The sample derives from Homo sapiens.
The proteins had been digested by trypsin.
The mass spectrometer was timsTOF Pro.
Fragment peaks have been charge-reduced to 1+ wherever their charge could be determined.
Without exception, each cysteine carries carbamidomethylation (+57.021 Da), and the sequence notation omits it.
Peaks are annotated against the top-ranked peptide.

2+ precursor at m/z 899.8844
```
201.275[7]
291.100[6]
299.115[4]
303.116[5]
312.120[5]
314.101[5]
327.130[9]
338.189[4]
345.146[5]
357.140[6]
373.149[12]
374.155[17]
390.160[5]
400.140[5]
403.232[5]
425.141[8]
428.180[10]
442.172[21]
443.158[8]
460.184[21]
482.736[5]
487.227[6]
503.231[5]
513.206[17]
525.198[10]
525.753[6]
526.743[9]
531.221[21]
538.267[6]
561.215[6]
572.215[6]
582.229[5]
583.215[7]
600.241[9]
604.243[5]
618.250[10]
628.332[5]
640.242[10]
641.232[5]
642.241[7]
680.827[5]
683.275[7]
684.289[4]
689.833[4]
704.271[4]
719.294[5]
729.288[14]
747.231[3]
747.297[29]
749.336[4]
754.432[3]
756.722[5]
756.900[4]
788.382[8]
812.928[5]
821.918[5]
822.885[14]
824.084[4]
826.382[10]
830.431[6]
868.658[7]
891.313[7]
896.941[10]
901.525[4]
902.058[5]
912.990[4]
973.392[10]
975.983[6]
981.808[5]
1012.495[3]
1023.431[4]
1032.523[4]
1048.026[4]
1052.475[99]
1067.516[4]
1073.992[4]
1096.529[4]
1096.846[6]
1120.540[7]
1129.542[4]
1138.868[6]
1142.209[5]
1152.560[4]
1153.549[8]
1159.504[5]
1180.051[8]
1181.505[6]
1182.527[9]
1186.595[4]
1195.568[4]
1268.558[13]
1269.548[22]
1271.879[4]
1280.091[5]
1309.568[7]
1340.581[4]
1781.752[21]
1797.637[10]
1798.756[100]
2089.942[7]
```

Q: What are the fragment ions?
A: 403.23 -> y3, 826.38 -> y6, 1052.48 -> y8, 526.74 -> y8++, 1181.51 -> y9, 1268.56 -> y10, 749.34 -> y13++, 373.15 -> b3, 460.18 -> b4, 531.22 -> b5, 618.25 -> b6, 747.30 -> b7, 973.39 -> b9, 442.17 -> b4-H2O, 513.21 -> b5-H2O, 600.24 -> b6-H2O, 729.29 -> b7-H2O, 1798.76 -> parent

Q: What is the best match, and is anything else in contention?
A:
- WDASASEPEYMEEVR - 0.98

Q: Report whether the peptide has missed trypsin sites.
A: No.

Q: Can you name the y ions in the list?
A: y3, y6, y8, y9, y10 and y13.

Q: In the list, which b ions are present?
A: b3, b4, b5, b6, b7 and b9.

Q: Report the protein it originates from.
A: Mitofusin-2 (MFN2, O95140), residues 260 to 274.